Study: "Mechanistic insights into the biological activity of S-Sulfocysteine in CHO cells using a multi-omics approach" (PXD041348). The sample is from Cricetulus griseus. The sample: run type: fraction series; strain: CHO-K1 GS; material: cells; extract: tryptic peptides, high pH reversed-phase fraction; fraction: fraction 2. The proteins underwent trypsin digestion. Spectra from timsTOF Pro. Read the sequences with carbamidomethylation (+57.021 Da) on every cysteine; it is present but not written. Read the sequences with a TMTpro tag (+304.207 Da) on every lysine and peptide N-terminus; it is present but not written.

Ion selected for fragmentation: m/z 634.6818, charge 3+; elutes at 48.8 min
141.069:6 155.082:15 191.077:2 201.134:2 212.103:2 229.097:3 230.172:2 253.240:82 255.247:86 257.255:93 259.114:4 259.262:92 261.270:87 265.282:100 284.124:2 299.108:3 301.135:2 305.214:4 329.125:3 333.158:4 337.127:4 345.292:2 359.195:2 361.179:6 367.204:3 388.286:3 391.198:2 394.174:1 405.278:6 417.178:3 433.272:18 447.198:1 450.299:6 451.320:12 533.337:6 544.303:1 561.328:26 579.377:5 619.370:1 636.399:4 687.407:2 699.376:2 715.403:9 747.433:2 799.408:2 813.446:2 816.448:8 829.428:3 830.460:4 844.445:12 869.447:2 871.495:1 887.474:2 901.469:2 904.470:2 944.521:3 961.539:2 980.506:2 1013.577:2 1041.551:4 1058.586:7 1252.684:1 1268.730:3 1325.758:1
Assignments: 451.320 -> y1 +K, 579.377 -> y2 +Q, 636.399 -> y3 +G, 961.539 -> y7, 1058.586 -> y8 +P, 433.272 -> b1 +Q, 561.328 -> b2 +Q, 715.403 -> b4 +PG, 844.445 -> b5 +E, 619.370 -> y3-NH3, 830.460 -> y5-NH3, 544.303 -> b2-NH3, 980.506 -> b7-H2O, 405.278 -> a1, 533.337 -> a2, 687.407 -> a4, 816.448 -> a5, 305.214 -> cleaved tag
What it could be:
1. QQPGEPGGQT[Dehydrated]GQK (prob. 0.85)
Elemental formula: C69[13C]14H134N20[15N]4O26
From protein: Trans-Golgi network integral membrane protein 2 (Tgoln2, A0A9J7GGY1)
Protein's organism: Cricetulus griseus
Precursor neutral mass: 1901.024 Da